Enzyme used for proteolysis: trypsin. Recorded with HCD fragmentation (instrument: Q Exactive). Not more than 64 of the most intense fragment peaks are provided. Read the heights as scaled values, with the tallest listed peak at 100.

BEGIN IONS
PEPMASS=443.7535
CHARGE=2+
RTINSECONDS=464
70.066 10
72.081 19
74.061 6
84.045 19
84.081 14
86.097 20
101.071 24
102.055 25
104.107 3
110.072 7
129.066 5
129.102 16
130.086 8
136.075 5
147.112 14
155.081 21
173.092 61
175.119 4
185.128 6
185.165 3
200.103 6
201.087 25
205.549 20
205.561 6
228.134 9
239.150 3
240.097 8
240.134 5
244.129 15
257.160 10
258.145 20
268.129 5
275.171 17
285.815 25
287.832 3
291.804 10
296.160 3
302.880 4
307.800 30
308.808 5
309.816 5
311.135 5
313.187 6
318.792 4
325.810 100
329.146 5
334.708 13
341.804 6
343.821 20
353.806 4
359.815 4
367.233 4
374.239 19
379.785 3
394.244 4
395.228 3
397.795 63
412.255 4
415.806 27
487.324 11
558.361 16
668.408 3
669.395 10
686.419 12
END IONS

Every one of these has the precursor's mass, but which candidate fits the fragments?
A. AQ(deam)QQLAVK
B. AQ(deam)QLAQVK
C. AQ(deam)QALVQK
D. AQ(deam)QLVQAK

C (AQ(deam)QALVQK). A count of matched b and y ions gives 5 for A, 6 for B, 8 for C and 5 for D.

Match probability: 0.98
Marked peaks:
ion	m/z
immonium V	72.081
immonium Q-NH3	84.045
immonium K-NH3	84.081
immonium L/I	86.097
immonium Q	101.071
y1-H2O	129.102
y1-NH3	130.086
y1	147.112
a2	173.092
b2	201.087
y2-H2O	257.160
y2-NH3	258.145
y2	275.171
b3-H2O	311.135
QAL internal	313.187
b3	329.146
y3	374.239
QALV internal	412.255
y4	487.324
y5	558.361
y6-NH3	669.395
y6	686.419